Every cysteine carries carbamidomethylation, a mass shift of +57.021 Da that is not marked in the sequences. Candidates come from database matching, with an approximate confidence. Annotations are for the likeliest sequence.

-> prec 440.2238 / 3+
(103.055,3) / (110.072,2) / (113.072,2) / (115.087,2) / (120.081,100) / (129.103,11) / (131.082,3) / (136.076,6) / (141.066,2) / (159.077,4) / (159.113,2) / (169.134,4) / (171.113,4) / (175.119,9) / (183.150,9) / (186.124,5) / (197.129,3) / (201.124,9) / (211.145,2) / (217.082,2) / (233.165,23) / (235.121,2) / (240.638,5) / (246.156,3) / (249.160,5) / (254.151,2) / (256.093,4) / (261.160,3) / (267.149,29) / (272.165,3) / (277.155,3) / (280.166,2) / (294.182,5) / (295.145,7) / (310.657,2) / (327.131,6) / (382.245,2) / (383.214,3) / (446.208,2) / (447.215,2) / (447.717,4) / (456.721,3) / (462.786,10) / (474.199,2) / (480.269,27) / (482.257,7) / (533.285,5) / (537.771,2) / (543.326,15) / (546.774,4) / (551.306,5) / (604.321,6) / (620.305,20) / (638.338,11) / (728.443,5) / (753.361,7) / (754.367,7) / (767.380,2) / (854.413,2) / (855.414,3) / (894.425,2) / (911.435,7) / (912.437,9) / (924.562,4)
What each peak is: 175.119 is y1, 246.156 is y2, 383.214 is y3, 480.269 is y4, 240.638 is y4^2+, 551.306 is y5, 638.338 is y6, 753.361 is y7, 854.413 is y8, 911.435 is y9, 295.145 is b2, 447.215 is y9-H2O^2+, 267.149 is a2, 131.082 is int. GT-CO, 141.066 is int. GT-H2O, 159.077 is int. GT, 171.113 is int. LG, 217.082 is int. TD, 233.165 is int. FL-CO, 235.121 is int. PH, 261.160 is int. FL, 110.072 is imm(H), 120.081 is imm(F), 855.414 is y8 M+1
Rank 1: FFLGTDSAPHAR, 99%
Mods: none
Precursor error: +2.3 ppm
Cleavages seen: 10 of 11
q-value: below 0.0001
Observed mass: 1317.650 Da

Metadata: Taxon: Burkholderia sp. H5.7(2011). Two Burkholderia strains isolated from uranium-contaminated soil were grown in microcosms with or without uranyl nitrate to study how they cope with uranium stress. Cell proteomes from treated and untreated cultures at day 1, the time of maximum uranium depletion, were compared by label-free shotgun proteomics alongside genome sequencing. Sample conditions: strain: SRS-46; genome: SAMN08567954; material: cells; treatment: untreated (no uranium); dose: 0 µM uranium; time: 1 day; medium: 4 M medium with 0.04% yeast extract. For digestion, trypsin was used. The instrument used was Q Exactive.